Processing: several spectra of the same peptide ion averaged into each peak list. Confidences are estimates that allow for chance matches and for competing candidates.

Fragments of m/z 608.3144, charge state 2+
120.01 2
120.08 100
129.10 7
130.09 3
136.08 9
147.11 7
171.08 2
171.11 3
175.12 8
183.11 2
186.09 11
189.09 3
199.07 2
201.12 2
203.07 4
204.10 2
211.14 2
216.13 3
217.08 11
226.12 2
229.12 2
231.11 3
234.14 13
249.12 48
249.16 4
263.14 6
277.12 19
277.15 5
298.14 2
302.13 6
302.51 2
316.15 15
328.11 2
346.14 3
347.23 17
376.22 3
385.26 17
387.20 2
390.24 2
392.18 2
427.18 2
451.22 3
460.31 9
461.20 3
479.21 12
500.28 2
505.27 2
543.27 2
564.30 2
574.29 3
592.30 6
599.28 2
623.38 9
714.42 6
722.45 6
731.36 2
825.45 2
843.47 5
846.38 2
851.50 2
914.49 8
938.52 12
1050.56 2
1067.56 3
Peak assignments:
175.12 y_1
203.07 b_2
302.13 b_3
385.26 y_3
500.28 y_4
714.42 y_6
825.45 y_7-H2O
914.49 y_8
First choice: SDVAETLDPLR, 90%
PTMs: none; Chemical formula: C51H86N14O20; Calculated mass: 1214.6143 Da; Matched intensity: 11%; Cleavages seen: 6 of 10; Protein match: RecBCD enzyme subunit RecB (recB, P08394); Location: 2-12

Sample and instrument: Sample: Escherichia coli. Note that fragmentation was by HCD.